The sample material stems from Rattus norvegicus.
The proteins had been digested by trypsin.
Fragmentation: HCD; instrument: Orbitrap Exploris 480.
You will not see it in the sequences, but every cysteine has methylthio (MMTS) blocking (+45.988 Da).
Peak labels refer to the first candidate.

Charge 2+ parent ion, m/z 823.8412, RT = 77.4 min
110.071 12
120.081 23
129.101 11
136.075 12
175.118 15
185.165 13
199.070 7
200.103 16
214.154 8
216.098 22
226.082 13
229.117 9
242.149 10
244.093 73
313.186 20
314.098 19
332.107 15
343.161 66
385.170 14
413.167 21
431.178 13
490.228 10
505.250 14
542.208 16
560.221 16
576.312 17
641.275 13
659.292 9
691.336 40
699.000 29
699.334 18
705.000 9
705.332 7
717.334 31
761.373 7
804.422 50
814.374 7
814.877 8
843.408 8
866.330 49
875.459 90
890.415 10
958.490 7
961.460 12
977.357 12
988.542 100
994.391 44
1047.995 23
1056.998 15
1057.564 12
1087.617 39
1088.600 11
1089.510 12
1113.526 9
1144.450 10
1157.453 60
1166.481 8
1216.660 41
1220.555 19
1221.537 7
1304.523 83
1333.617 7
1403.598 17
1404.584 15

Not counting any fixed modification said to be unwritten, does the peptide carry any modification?
No modifications to list.

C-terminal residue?
R = arginine.

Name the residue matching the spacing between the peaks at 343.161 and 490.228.
Gap 147.067: phenylalanine (F), residue mass 147.068.

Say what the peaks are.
{"y(1)": 175.12, "y(4)": 505.25, "y(6)": 717.33, "y(7)": 866.33, "y(8)": 994.39, "y(9)": 1157.45, "y(10)": 1304.52, "y(11)": 1403.60, "b(2)": 244.09, "b(3)": 343.16, "b(4)": 490.23, "y(8)-NH3": 977.36, "b(2)-H2O": 226.08, "a(2)": 216.10, "imm. F": 120.08, "imm. Y": 136.08}

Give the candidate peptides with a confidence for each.
NEVFYQCPDQMAR
Est. probability: 0.99
Another precursor seems to contribute: EDSVEVLAIDNTSVR, charge 2, m/z 823.91; its peaks: b(3) 332.11, b(4) 431.18, b(5) 560.22, y(5) 576.31, b(6) 659.29, y(6) 691.34, y(7) 804.42, b(8) 843.41, y(8) 875.46, y(9) 988.54, y(10) 1087.62, y(11) 1216.66